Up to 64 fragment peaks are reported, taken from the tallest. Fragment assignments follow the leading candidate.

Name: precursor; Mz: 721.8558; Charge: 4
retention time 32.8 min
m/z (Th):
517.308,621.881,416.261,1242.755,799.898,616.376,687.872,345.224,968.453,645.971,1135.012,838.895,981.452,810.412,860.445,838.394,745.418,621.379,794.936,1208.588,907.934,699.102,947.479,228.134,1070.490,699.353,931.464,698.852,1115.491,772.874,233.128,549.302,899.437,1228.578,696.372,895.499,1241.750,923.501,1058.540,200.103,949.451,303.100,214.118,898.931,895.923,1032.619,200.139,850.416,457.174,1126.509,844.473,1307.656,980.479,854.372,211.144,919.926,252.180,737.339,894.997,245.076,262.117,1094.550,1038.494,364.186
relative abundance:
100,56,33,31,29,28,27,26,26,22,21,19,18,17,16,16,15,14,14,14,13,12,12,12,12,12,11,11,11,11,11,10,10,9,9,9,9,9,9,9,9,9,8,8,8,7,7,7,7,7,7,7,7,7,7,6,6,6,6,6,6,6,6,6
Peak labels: y3+ +GLR 345.224, y4+ +A 416.261, y5+ +T 517.308, y6+ +V 616.376, y7+ +E 745.418, y8+ +D 860.445, y9+ +S 947.479, y10+ +F 1094.550, y11+ +N 1208.588, y12+ +V 1307.656, y15++ +PGH 799.898, y16++ +T 850.416, y17++ +D 907.934, y18++ +M(ox) 981.452, b5+ 549.302, b6+ +F 696.372, b7+ +N 810.412, b8+ +I 923.501, b16++ 895.923, b19++ +FSD 1070.490, b20++ +E 1135.012, y17-H2O++ 898.931, y18-CH4SO++ 949.451, b20-NH3++ 1126.509, a8+ 895.499, int(NI-CO) 200.139, int(VN) 214.118, int(NI) 228.134, int(DE) 245.076, int(FN) 262.117, int(SYL) 364.186, y17-H2O++ isotope 899.437
Putative IDs:
* GKSYLFNIM(ox)DTPGHVNFSDEVTAGLR - almost certain
Modified residues: oxidation on M9
Formula: C127H194N34O41S
Precursor mass error: +2.8 ppm
Intensity explained: 54%
Organism: Homo sapiens
Neutral mass: 2883.394 Da

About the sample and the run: The sample was obtained from Homo sapiens. The sample: strain: HEK293T; material: cells. The protein sample was treated with trypsin for digestion. Fragmentation type: HCD.